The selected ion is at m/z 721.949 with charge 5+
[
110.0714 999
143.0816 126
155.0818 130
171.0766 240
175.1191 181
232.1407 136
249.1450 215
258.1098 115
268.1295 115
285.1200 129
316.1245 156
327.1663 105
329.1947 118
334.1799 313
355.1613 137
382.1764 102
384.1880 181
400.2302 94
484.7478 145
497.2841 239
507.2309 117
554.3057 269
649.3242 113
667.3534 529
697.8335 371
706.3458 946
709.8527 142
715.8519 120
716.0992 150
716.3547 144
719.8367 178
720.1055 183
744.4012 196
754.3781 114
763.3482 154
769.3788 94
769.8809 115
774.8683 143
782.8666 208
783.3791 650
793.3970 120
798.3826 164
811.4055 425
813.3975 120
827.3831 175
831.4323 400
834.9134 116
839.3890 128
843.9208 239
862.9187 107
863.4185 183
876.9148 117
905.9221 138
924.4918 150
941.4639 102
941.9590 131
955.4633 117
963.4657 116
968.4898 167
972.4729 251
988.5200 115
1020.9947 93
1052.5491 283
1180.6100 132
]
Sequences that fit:
- GSNGIKGHRGFP[Oxidation]GNP[Oxidation]GPP[Oxidation]GSP[Oxidation]GAAGHQGAIGSP[Oxidation]GPAGPR | very low, 25%
- GSNGIKGH[Oxidation]RGFP[Oxidation]GNPGPP[Oxidation]GSP[Oxidation]GAAGHQGAIGSP[Oxidation]GPAGPR | very low, 10%
Labelled peaks for the first candidate:
y1: 175.12
y3: 329.19
y4: 400.23
y5: 497.28
y5^2: 249.15
y6: 554.31
y7: 667.35
y7^2: 334.18
y8: 754.38
y9: 811.41
y10: 924.49
y12: 1052.55
y13: 1180.61
y19^2: 843.92
y22^2: 972.47
y23^2: 1020.99
b4: 316.12
b16^2: 783.38
y9-H2O: 793.40
y19-H2O^2: 834.91
y22-H2O^2: 963.47
b16-NH3^2: 774.87
int AA: 143.08
int GP: 155.08
int P[Oxidation]G: 171.08
int P[Oxidation]GS: 258.11
int P[Oxidation]GP: 268.13
int P[Oxidation]GN: 285.12
int PP[Oxidation]GS: 355.16
int P[Oxidation]GAAGH: 507.23
immonium H: 110.07

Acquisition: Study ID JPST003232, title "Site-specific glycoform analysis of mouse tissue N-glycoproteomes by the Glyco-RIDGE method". The biological material was derived from Mus musculus. Digestion protease: trypsin. The measurements were made on LTQ Orbitrap Velos.